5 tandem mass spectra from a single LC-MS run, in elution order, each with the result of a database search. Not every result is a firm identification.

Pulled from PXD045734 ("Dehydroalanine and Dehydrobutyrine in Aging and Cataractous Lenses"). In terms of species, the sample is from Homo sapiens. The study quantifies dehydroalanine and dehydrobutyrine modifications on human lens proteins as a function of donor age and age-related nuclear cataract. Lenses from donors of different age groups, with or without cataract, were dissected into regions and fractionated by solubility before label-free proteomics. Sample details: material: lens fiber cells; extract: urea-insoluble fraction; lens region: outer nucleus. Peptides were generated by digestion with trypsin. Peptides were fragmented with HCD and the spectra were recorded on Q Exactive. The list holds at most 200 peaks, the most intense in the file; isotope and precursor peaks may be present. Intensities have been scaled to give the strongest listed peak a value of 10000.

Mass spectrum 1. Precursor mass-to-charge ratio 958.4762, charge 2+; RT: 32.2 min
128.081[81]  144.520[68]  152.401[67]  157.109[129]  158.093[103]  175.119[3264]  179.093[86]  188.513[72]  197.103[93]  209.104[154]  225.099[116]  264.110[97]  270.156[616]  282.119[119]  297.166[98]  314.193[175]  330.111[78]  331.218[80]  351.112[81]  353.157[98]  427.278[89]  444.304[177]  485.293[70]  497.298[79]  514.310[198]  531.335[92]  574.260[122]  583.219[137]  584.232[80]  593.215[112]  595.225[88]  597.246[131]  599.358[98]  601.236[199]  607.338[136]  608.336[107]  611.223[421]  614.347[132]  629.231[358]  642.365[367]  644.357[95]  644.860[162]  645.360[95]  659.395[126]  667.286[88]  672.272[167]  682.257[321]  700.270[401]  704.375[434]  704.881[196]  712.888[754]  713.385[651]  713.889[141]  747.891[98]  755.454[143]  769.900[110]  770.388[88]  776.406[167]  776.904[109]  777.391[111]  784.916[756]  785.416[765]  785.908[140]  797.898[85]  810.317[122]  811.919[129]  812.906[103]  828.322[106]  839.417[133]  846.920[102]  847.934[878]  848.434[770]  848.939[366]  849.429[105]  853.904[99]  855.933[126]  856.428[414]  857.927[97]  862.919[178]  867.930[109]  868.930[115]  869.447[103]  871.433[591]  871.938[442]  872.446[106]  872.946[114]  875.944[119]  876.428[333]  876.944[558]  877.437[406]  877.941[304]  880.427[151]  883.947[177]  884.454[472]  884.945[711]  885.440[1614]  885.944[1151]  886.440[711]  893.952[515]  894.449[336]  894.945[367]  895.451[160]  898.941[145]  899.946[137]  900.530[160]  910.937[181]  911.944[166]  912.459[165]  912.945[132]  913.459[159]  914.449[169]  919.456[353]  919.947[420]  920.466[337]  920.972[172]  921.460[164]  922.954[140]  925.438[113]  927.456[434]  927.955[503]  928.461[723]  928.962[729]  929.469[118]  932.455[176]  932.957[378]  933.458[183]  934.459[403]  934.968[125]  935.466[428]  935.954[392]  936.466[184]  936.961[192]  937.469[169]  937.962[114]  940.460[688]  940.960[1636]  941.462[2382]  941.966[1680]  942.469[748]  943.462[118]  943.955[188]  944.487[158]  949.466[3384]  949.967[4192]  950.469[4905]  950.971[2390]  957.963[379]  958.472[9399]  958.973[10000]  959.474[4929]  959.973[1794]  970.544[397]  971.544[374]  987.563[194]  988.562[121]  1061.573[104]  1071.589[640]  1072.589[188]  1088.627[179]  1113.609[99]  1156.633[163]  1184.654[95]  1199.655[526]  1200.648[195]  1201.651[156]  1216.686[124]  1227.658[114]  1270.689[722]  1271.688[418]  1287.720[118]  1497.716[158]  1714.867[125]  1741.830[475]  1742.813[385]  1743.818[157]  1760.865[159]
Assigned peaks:
y1-H2O+	157.109
y1-NH3+	158.093
y1+	175.119
SH-CO internal	197.103
HA internal	209.104
SH internal	225.099
GSH-H2O internal	264.110
GSH internal	282.119
y2-NH3+	314.193
b2-H2O+	330.111
y2+	331.218
GSHA internal	353.157
y3-NH3+	427.278
y3+	444.304
y4-NH3+	514.310
y4+	531.335
a5+	601.236
b5-H2O+	611.223
b5+	629.231
y5-NH3+	642.365
y11++	644.357
y5+	659.395
a6+	672.272
b6-H2O+	682.257
b6+	700.270
y12-NH3++	704.375
y12-NH3++ isotope	704.881
y12++	712.888
y12++ isotope	713.385
y12++ 2nd isotope	713.889
y13-NH3++	747.891
y6-NH3+	755.454
y14-NH3++	776.406
y14-NH3++ isotope	776.904
y14++	784.916
y14++ isotope	785.416
b7-H2O+	810.317
b7+	828.322
y15-H2O++	884.945
y15-NH3++	885.440
y15-NH3++ isotope	885.944
y15-NH3++ 2nd isotope	886.440
y15++	893.952
y15++ isotope	894.449
y15++ 2nd isotope	894.945
y15++ 3rd isotope	895.451
y7+	900.530
precursor-H2O++	949.466
precursor-H2O++ isotope	949.967
precursor-H2O++ 2nd isotope	950.469
precursor-H2O++ 3rd isotope	950.971
precursor++	958.472
precursor++ isotope	958.973
precursor++ 2nd isotope	959.474
precursor++ 3rd isotope	959.973
y8-NH3+	970.544
y8-NH3+ isotope	971.544
y8+	987.563
y8+ isotope	988.562
y9-NH3+	1071.589
y9-NH3+ isotope	1072.589
y9+	1088.627
y10-NH3+	1199.655
y10-NH3+ isotope	1200.648
y10-NH3+ 2nd isotope	1201.651
y10+	1216.686
y11-NH3+	1270.689
y11-NH3+ isotope	1271.688
y11+	1287.720
b15+	1741.830
Match: EW(+31.99)GSHAQTSQIQSIRR, 90%

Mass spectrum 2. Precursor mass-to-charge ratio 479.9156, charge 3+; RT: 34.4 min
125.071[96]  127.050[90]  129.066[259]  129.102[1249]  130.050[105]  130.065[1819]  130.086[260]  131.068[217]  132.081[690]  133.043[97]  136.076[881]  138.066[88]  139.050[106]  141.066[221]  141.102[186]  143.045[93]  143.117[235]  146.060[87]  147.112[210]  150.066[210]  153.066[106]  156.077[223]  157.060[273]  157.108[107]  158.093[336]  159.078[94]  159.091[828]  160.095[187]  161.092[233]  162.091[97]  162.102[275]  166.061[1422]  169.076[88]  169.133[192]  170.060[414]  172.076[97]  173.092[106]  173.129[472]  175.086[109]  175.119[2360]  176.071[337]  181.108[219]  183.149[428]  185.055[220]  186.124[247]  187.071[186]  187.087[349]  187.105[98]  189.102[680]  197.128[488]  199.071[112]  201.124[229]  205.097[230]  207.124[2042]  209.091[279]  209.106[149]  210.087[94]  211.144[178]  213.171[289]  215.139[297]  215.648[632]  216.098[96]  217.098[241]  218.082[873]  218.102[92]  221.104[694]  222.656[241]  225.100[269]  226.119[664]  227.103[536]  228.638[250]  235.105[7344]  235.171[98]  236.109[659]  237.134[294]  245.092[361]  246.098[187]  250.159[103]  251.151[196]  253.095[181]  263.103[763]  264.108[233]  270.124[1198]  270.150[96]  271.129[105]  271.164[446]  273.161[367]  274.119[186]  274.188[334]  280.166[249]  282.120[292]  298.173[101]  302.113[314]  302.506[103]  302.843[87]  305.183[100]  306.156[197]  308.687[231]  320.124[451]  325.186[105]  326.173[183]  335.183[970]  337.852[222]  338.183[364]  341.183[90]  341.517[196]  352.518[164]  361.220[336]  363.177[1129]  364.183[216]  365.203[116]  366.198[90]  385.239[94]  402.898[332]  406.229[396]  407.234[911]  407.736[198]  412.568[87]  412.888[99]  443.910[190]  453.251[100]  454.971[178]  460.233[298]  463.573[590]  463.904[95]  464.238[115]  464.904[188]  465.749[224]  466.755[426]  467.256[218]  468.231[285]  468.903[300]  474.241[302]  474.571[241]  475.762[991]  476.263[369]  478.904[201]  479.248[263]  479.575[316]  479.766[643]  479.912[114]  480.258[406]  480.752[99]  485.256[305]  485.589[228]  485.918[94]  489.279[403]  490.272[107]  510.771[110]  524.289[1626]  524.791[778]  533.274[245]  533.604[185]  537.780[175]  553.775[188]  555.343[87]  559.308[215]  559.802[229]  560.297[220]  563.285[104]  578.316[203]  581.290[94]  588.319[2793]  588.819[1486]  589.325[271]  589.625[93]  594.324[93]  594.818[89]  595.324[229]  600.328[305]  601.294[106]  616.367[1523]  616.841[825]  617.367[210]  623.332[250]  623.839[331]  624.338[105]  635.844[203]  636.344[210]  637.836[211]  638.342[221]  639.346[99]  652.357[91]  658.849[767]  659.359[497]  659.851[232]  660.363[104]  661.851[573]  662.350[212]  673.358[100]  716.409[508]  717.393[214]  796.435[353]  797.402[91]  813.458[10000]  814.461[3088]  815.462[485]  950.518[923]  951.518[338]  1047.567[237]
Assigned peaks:
GA internal	129.066
y1-H2O+	157.108
y1-NH3+	158.093
y1+	175.119
FG internal	205.097
QS internal	216.098
PQ internal	226.119
a2+	235.105
a2+ isotope	236.109
b2-H2O+	245.092
b2+	263.103
b2+ isotope	264.108
y2+	274.188
b3-H2O+	302.113
APH internal	306.156
b3+	320.124
PQV internal	325.186
y3+	361.220
HPQ internal	363.177
HPQ internal isotope	364.183
y7++	407.234
y7++ isotope	407.736
PHPQ internal	460.233
y8-H2O++	466.755
y8-H2O++ isotope	467.256
precursor-NH3+++	474.241
precursor-NH3+++ isotope	474.571
y8++	475.762
y8++ isotope	476.263
precursor+++	479.912
y4+	489.279
y9++	524.289
y9++ isotope	524.791
y10++	559.802
y11++	588.319
y11++ isotope	588.819
y11++ 2nd isotope	589.325
PQVQSV internal	639.346
y12++	661.851
y12++ isotope	662.350
y6+	716.409
y7-NH3+	796.435
y7+	813.458
y7+ isotope	814.461
y7+ 2nd isotope	815.462
y8+	950.518
y8+ isotope	951.518
y9+	1047.567
Match: DFGAPHPQVQSVR, 99%

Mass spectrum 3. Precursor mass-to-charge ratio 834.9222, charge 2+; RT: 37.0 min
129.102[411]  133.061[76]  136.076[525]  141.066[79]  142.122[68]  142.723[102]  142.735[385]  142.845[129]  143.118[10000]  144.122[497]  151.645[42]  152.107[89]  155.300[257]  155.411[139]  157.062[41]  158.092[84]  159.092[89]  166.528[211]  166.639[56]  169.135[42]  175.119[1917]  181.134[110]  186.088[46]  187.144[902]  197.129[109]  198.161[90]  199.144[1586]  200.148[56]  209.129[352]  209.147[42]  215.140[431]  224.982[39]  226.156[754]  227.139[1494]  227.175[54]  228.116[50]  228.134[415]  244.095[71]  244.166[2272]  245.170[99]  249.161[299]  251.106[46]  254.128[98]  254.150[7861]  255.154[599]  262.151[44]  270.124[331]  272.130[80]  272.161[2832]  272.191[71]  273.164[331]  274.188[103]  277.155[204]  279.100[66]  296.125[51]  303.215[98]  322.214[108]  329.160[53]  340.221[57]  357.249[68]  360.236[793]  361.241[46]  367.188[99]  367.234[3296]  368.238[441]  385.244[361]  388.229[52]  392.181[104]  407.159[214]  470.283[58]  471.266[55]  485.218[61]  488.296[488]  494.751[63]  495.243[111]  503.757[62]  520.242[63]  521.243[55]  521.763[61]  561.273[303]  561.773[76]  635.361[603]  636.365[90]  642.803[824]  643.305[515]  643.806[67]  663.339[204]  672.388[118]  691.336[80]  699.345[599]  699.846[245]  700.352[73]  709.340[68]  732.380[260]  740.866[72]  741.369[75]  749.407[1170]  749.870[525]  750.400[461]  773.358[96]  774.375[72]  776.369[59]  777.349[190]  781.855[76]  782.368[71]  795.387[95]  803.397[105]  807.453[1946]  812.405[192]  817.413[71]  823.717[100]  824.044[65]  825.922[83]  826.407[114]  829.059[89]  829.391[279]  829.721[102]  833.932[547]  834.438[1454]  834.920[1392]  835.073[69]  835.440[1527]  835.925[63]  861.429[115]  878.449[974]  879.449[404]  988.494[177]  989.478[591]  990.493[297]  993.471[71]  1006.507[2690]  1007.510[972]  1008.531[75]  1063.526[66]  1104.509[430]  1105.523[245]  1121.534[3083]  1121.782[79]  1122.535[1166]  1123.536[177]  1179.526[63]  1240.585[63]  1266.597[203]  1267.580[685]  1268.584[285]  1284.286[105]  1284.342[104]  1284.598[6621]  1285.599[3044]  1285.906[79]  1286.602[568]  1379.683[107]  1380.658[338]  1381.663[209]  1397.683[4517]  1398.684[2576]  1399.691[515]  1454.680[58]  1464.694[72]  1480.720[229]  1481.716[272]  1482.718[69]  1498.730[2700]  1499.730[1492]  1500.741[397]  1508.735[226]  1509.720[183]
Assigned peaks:
immonium Y	136.076
a1+	143.118
a1+ isotope	144.122
y1-NH3+	158.092
y1+	175.119
QG internal	186.088
TI-CO internal	187.144
TI-H2O internal	197.129
TI internal	215.140
DQ internal	244.095
a2+	244.166
a2+ isotope	245.170
IY-CO internal	249.161
b2-H2O+	254.150
b2-H2O+ isotope	255.154
b2+	272.161
b2+ isotope	273.164
IY internal	277.155
YD internal	279.100
y2+	303.215
a3+	357.249
y3+	360.236
y3+ isotope	361.241
b3-H2O+	367.234
b3-H2O+ isotope	368.238
b3+	385.244
IYD internal	392.181
YDQ internal	407.159
y4-H2O+	470.283
y4-NH3+	471.266
y4+	488.296
y8-H2O++	494.751
y8-NH3++	495.243
y8++	503.757
IYDQ internal	520.242
y9++	561.273
y9++ isotope	561.773
y5+	635.361
y5+ isotope	636.365
y10++	642.803
y10++ isotope	643.305
y10++ 2nd isotope	643.806
b5+	663.339
y11++	699.345
y11++ isotope	699.846
y11++ 2nd isotope	700.352
y6-NH3+	732.380
y12-H2O++	740.866
y12-H2O++ isotope	741.369
y6+	749.407
y12++	749.870
b6-NH3+	774.375
precursor-H2O++	825.922
precursor-NH3++	826.407
precursor++	834.920
y7-NH3+	861.429
y7+	878.449
y7+ isotope	879.449
y8-H2O+	988.494
y8-NH3+	989.478
y8+	1006.507
y8+ isotope	1007.510
y9-NH3+	1104.509
y9+	1121.534
y9+ isotope	1122.535
y9+ 2nd isotope	1123.536
y10-H2O+	1266.597
y10-NH3+	1267.580
y10-NH3+ isotope	1268.584
y10+	1284.598
y10+ isotope	1285.599
y10+ 2nd isotope	1286.602
y11-H2O+	1379.683
y11-NH3+	1380.658
y11-NH3+ isotope	1381.663
y11+	1397.683
y11+ isotope	1398.684
y11+ 2nd isotope	1399.691
y12-H2O+	1480.720
y12-NH3+	1481.716
y12-NH3+ isotope	1482.718
y12+	1498.730
y12+ isotope	1499.730
y12+ 2nd isotope	1500.741
Match: (+57.02)-ITIYDQENFQGKR, 75%; or something unlisted, 25%

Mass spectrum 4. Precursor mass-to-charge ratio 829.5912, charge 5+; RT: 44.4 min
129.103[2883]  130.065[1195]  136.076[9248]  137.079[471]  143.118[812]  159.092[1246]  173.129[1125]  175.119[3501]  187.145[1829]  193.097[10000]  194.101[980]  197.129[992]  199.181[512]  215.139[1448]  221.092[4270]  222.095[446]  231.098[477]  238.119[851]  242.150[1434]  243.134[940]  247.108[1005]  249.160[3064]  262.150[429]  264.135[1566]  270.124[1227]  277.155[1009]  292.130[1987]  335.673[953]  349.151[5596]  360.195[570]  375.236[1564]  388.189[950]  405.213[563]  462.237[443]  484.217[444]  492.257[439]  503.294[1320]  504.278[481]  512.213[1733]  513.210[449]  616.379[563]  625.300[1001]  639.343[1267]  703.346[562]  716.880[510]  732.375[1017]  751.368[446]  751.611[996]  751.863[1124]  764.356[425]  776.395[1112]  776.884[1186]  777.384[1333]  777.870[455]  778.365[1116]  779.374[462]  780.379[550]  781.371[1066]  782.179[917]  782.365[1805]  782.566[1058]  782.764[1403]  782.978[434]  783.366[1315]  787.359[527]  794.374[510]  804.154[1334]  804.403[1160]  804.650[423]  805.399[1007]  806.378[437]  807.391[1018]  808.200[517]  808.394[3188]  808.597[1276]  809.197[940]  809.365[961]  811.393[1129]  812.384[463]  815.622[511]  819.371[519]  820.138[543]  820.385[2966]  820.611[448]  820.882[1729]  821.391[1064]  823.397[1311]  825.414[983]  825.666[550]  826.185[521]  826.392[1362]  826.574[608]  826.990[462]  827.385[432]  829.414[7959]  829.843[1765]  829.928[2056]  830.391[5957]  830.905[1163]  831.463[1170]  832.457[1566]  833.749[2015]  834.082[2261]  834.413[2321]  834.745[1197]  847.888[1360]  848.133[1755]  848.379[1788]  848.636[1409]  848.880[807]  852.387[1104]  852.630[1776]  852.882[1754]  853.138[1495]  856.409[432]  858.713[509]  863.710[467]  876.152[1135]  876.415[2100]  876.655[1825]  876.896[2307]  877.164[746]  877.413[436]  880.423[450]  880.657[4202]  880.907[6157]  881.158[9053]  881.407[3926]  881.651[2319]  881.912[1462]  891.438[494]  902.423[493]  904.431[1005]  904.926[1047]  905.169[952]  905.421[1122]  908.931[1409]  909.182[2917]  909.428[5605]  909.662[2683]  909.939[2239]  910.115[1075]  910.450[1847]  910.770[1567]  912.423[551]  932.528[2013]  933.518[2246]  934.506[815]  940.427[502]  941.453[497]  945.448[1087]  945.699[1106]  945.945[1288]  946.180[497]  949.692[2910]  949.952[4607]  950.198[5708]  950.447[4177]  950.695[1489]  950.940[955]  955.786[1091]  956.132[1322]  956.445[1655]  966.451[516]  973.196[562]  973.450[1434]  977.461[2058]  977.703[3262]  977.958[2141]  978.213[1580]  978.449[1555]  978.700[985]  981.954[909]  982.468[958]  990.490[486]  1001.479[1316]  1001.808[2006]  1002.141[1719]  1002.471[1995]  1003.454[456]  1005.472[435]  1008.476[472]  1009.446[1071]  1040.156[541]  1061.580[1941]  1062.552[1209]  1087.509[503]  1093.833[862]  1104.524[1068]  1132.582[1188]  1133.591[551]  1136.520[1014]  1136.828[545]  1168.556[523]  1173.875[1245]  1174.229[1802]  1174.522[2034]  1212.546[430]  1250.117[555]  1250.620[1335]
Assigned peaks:
immonium Y	136.076
immonium Y isotope	137.079
immonium W	159.092
y1+	175.119
a2+	193.097
a2+ isotope	194.101
b2+	221.092
b2+ isotope	222.095
b3+	349.151
y3+	375.236
QYI internal	405.213
a4+	484.217
y4+	503.294
b4+	512.213
y5+	616.379
b5+	625.300
y7+	831.463
b8-H2O+	1009.446
Match: GYQYILEC(+57.02)DHHGGDYKHWREWGSHAQTSQIQSIR isolated at M+1, 45%; or GYQYILEC(+57.02)DHHGGDYKHWREWGSHAQTSQ(+0.98)IQSIR, 25%; or GYQYILEC(+57.02)DHHGGDYKHWREWGSHAQ(+0.98)TSQIQSIR, 15%; or something unlisted, 15%

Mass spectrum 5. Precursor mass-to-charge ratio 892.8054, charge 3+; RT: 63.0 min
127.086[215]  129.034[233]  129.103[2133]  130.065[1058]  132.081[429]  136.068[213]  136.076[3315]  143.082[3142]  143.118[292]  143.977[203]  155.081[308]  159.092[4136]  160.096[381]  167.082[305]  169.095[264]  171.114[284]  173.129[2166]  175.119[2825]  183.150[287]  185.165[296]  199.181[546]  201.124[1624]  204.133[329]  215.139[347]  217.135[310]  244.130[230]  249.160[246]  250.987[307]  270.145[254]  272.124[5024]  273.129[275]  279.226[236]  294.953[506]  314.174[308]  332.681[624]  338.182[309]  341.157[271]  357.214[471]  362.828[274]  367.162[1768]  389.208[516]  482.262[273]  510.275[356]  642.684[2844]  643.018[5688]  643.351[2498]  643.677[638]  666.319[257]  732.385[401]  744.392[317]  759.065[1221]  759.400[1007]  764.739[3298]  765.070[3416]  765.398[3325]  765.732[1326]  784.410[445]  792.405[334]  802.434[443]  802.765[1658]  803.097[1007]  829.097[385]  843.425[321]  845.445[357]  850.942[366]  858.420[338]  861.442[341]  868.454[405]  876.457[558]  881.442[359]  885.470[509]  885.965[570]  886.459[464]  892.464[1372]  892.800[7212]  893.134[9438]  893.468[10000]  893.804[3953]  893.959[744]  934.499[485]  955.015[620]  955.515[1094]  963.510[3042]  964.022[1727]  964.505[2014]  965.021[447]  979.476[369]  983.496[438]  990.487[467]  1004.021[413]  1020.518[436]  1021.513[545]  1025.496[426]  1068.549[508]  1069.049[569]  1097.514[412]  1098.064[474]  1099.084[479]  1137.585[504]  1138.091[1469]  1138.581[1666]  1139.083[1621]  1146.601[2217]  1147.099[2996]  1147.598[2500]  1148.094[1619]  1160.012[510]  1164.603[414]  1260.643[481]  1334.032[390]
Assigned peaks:
immonium Y	136.076
b2+	143.082
y1+	175.119
a3+	244.130
b3+	272.124
b3+ isotope	273.129
AEL internal	314.174
PPGN(+0.98) internal	367.162
y6++	389.208
b5+	482.262
y8++	510.275
y20+++	802.434
y21+++	845.445
precursor+++	892.800
precursor+++ isotope	893.134
precursor+++ 2nd isotope	893.468
precursor+++ 3rd isotope	893.804
y15-NH3++	955.015
y15-NH3++ isotope	955.515
y15++	963.510
y18++	1098.064
y19-H2O++	1137.585
y19-NH3++	1138.091
y19++	1146.601
y19++ isotope	1147.099
y19++ 2nd isotope	1147.598
y19++ 3rd isotope	1148.094
b21-H2O++	1164.603
Match: AAELPPGN(+0.98)YRLVVFELENFQGRR, 35%; or something unlisted, 65%